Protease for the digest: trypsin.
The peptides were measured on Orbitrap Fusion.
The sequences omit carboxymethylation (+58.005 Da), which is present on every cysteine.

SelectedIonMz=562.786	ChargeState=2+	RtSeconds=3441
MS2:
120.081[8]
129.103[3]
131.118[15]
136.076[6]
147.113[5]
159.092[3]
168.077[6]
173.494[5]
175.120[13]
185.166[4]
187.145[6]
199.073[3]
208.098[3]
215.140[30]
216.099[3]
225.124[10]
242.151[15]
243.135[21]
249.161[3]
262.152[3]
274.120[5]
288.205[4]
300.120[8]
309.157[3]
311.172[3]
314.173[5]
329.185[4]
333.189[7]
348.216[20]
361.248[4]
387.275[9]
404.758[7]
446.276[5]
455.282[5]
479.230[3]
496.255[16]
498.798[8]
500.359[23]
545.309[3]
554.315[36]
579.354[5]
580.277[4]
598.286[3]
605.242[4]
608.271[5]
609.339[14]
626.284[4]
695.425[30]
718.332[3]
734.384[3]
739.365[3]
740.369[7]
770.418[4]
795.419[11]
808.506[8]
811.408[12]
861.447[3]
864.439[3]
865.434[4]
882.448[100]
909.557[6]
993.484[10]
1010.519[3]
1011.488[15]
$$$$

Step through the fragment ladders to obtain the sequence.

For the precursor at m/z 562.786 in charge state 2+, the neutral mass is 1123.557 Da.

The y ladder begins at 19.018 (water plus a proton) and is read from the C-terminus:
y1 147.113: +128.095 = K
y3 361.248: +214.135 = a mass that would fit L/I + T
y5 579.354: +218.106 = a mass that would fit A + F
y6 740.369: +161.015 = C(+58.01)
y7 811.408: +71.039 = A
y8 882.448: +71.040 = A
y9 1011.488: +129.040 = E
From: last y ion; to: whole peptide (MH+); difference: 113.08 = L/I

b ladder as read from the N-terminus, with a proton (1.007) as the base:
b2 243.135: +242.128 = a mass that would fit E + L/I, or K + N
b3 314.173: +71.038 = A

These steps get as far as LEAAC[218.106][214.135]K, leaving the gaps open. L stands for leucine or isoleucine, which have the same mass.

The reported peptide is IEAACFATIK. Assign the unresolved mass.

The gap of 218.106 is FA, calculated 218.106.
The gap of 214.135 is TI, calculated 214.132.
Whole peptide: calculated 1123.558 Da, measured 1123.557.

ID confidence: confident, 99%
What each peak is:
mz,ion
147.11,y1
361.25,y3
579.35,y5
740.37,y6
811.41,y7
882.45,y8
1011.49,y9
243.14,b2
314.17,b3
129.10,y1-H2O
864.44,y8-H2O
993.48,y9-H2O
225.12,b2-H2O
215.14,a2
120.08,F immonium
Likely co-fragmented peptide: LQSWLYASR (2+, m/z 562.30): y1 175.12, b2 242.15, y2 262.15, b3 329.19, y3 333.19, y4 496.26, y5 609.34, y6 795.42, y8 1010.52